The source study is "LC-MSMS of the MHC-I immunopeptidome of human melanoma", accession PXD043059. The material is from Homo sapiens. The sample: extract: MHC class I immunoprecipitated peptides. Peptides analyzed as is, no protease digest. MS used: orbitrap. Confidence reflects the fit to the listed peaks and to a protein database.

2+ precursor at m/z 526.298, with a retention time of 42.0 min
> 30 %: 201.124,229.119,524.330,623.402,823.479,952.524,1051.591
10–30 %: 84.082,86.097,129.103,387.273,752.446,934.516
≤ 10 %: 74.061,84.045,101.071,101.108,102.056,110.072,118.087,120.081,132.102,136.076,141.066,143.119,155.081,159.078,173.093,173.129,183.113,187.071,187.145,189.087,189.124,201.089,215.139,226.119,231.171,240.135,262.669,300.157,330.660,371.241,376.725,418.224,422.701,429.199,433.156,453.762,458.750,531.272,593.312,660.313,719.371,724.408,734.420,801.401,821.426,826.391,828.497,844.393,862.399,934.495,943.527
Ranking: {"VEAEVHRLV": "99%"}
Mods: none; Elemental formula: C46H78N14O14; Matched intensity: 75%; Bonds covered: 8 of 8; Protein: 5'-AMP-activated protein kinase subunit gamma-1 (PRKAG1, P54619); Residues: 293-301; Taxon: Homo sapiens; Neutral mass: 1050.581 Da
Assignments: immonium E-H2O 84.05, immonium L/I 86.10, immonium E 102.06, immonium H 110.07, y1 118.09, internal EA-CO 173.09, internal EA 201.09, a2 201.12, b2 229.12, y2 231.17, y4++ 262.67, b3 300.16, y6++ 376.73, y3 387.27, b4 429.20, b8-H2O++ 458.75, y4 524.33, y5 623.40, y6 752.45, b7 821.43, y7 823.48, b8 934.52, y8 952.52, p 1051.59